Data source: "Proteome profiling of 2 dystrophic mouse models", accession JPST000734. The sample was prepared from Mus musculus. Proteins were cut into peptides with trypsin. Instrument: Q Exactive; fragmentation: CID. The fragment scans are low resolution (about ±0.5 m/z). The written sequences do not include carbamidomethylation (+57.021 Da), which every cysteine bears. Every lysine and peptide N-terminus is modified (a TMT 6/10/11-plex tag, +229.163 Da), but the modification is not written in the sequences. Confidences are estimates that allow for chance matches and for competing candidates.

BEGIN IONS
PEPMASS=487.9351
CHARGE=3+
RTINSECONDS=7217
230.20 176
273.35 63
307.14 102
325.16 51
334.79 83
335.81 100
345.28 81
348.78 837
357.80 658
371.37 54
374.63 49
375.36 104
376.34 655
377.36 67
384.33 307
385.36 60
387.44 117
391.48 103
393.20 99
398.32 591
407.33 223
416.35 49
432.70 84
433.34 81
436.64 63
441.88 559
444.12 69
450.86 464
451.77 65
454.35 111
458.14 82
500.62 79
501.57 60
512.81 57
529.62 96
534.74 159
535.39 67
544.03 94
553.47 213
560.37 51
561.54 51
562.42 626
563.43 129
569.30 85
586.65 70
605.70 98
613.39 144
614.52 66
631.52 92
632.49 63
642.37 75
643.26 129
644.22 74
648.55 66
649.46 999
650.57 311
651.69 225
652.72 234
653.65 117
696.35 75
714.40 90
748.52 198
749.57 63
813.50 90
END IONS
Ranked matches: {"DHMTVSWK": "99%"}
Modified residues: only the fixed ones | Calculated mass: 1460.7852 Da | Precursor mass error: -1.2 ppm | Bond coverage: 6 of 7 | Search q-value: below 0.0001 | From protein: Titin (Ttn, A2ASS6)
Peak annotations:
y3	649.46
b4-H2O^2	348.78
b4^2	357.80
y1	376.34
y2	562.42
b5-H2O^2	398.32
b6-H2O^2	441.88
b6^2	450.86
y3+i	650.57
b5^2	407.33
y4	748.52
b3	613.39
y2+i	563.43
a2	454.35
b3^2	307.14
b7^2	544.03
b4	714.40
b5	813.50
b1	345.28
b4-H2O	696.35
y1+i	377.36
b3+i	614.52
y4+i	749.57
y5-H2O^2	416.35